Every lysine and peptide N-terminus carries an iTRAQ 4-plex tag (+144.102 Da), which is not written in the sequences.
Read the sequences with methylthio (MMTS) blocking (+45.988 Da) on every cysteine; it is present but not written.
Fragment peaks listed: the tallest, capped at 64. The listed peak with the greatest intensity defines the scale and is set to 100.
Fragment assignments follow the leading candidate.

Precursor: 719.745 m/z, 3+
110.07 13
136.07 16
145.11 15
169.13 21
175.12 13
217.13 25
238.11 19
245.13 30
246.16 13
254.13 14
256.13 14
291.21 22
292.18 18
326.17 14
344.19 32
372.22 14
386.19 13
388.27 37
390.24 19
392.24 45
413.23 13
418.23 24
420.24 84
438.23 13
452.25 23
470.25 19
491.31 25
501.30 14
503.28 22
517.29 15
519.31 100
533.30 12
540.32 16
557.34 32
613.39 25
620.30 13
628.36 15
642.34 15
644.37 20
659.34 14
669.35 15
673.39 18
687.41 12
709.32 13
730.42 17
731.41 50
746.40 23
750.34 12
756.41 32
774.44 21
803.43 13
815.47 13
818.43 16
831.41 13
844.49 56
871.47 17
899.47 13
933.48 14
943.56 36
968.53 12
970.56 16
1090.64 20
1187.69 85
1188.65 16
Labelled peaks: 175.12 [y1]; 557.34 [y5]; 644.37 [y6]; 731.41 [y7]; 844.49 [y8]; 943.56 [y9]; 1090.64 [y10]; 1187.69 [y11]; 420.24 [b3]; 519.31 [b4]; 673.39 [b6]; 871.47 [b8]; 970.56 [b9]; 540.32 [y5-NH3]; 501.30 [b4-H2O]; 756.41 [b7-H2O]; 392.24 [a3]; 491.31 [a4]; 217.13 [int PF-CO]; 245.13 [int PF]; 452.25 [int PGTPV]; 145.11 [tag ion]
Plausible peptides: {"AGFVPGTPVPFVLSSPALTR": "99%"}
Modified residues: only the fixed ones
Chemical formula: C99[13C]3H161N24[15N]O26
Bond coverage: 12 of 19
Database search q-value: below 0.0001
Protein: DUF3426 domain-containing protein (DN052_07230, A0A2W1KLS3)
Location: 179-198
Precursor neutral mass: 2156.213 Da
Residues whose order the peaks leave open: A1-F3, P5-G6, T7-P8, P16-T19

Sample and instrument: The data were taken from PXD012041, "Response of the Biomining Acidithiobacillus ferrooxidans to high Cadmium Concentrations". Species sampled: Acidithiobacillus ferrooxidans ATCC 53993. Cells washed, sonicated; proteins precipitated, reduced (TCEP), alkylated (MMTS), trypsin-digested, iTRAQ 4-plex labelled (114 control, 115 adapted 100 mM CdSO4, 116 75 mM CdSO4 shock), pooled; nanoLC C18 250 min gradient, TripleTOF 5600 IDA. Experimental condition: strain: ATCC 53993; material: cells; itraq mix: control (114), adapted to 100 mM CdSO4 (115), 60 min shock in 75 mM CdSO4 (116). The digesting enzyme was trypsin. The peptides were measured on TripleTOF 5600.